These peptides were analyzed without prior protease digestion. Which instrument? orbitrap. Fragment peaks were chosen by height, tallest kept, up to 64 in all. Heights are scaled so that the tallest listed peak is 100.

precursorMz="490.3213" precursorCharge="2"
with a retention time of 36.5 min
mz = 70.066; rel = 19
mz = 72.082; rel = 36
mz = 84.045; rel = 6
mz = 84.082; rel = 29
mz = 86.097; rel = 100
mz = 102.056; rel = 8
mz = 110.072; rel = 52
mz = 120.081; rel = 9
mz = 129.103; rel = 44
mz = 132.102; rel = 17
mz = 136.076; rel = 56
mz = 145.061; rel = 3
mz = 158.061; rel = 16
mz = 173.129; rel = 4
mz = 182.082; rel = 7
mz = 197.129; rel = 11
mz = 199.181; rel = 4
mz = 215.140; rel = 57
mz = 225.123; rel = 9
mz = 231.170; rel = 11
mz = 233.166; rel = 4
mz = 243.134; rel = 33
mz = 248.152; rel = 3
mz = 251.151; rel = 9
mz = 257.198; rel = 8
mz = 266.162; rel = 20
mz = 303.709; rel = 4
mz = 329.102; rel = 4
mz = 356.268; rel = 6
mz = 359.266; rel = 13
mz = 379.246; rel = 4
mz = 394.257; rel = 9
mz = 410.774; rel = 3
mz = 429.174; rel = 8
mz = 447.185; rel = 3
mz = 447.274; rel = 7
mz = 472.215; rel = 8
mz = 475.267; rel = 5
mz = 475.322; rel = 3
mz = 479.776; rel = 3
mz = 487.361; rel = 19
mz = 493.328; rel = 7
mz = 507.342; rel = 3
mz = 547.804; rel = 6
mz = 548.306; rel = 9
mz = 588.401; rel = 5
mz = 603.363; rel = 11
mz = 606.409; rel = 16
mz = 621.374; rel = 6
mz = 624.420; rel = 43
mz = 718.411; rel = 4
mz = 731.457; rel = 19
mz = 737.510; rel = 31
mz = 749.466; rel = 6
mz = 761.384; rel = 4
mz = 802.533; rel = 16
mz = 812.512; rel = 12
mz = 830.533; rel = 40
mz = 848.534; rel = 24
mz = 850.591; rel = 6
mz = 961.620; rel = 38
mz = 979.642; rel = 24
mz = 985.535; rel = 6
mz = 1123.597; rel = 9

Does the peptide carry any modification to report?
None to report.

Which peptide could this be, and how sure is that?
ELIHKKVL (very high, 99%)

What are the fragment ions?
72.082  immonium V
84.045  immonium E-H2O
84.082  immonium K-NH3
86.097  immonium L/I
102.056  a1
110.072  immonium H
132.102  y1
215.140  a2
225.123  b2-H2O
231.170  y2
243.134  b2
251.151  int IH
257.198  int KK
266.162  int HK
356.268  int KKV
359.266  y3
379.246  int IHK
394.257  int HKK
475.267  b4-H2O
487.361  y4
493.328  int HKKV
507.342  int IHKK
603.363  b5-H2O
621.374  b5
624.420  y5
731.457  b6-H2O
737.510  y6
749.466  b6
830.533  b7-H2O
848.534  b7
850.591  y7

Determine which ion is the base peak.
The ion observed at m/z 86.097 is immonium L/I. It represents the immonium ion of leucine or isoleucine.

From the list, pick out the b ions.
b2, b5, b6 and b7.